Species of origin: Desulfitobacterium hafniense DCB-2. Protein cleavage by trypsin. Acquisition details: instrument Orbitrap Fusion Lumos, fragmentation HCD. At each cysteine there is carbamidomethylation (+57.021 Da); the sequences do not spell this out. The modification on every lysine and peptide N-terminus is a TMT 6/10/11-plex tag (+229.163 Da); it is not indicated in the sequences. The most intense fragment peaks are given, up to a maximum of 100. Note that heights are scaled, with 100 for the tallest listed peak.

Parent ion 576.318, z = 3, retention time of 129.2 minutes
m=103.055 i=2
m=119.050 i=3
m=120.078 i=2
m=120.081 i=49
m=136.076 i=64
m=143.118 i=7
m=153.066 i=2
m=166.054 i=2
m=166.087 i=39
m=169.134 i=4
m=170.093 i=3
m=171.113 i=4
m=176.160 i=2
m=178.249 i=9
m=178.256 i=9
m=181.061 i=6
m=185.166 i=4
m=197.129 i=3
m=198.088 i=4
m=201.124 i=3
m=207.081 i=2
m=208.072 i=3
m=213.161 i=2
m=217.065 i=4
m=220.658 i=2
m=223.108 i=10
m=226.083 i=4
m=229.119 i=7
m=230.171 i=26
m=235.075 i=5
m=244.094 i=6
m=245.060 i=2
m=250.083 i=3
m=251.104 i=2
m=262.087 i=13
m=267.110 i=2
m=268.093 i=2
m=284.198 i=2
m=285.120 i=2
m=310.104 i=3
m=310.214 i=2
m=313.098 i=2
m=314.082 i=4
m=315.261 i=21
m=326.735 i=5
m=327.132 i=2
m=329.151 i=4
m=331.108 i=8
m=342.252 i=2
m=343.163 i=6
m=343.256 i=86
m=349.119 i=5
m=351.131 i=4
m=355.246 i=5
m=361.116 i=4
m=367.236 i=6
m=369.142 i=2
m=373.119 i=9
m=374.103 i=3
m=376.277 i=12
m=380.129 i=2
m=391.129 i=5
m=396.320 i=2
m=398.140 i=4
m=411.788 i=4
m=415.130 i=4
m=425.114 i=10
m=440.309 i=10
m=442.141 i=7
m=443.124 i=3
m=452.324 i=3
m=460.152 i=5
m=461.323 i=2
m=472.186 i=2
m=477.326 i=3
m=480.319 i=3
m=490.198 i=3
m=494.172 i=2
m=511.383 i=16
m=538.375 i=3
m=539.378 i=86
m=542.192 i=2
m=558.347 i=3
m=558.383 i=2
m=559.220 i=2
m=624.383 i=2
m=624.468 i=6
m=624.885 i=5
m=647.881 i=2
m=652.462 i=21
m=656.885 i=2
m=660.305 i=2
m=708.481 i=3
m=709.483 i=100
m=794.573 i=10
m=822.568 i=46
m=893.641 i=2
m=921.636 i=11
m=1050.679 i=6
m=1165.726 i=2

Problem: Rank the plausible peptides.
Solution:
- IPVLGLVENM[Oxidation]SYF (very strong)

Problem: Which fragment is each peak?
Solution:
  709.48 b5
  343.26 b1
  539.38 b3
  136.08 Y immonium
  120.08 F immonium
  822.57 b6
  166.09 y1
  230.17 whole tag
  315.26 a1
  652.46 b4
  511.38 a3
  262.09 int NM[Oxidation]
  921.64 b7
  794.57 a6
  223.11 int SY-CO
  440.31 b2
  373.12 int ENM[Oxidation]-H2O
  331.11 int NM[Oxidation]S-H2O
  229.12 int VE
  143.12 int LG-CO
  1050.68 b8
  367.24 int PVLG
  343.16 int VEN
  244.09 int EN
  624.47 a4
  391.13 int ENM[Oxidation]
  235.08 int M[Oxidation]S
  349.12 int NM[Oxidation]S
  226.08 int EN-H2O
  217.07 int M[Oxidation]S-H2O
  329.15 y2
  169.13 int PV-CO
  171.11 int LG
  185.17 int VL-CO
  398.14 int M[Oxidation]SY
  480.32 int PVLGL
  197.13 int PV
  490.20 int VENM[Oxidation]
  201.12 int VE-CO
  251.10 int SY
  284.20 int LGL
  213.16 int VL
  207.08 int M[Oxidation]S-CO
  310.21 int PVL
  893.64 a7
  380.13 int M[Oxidation]SY-H2O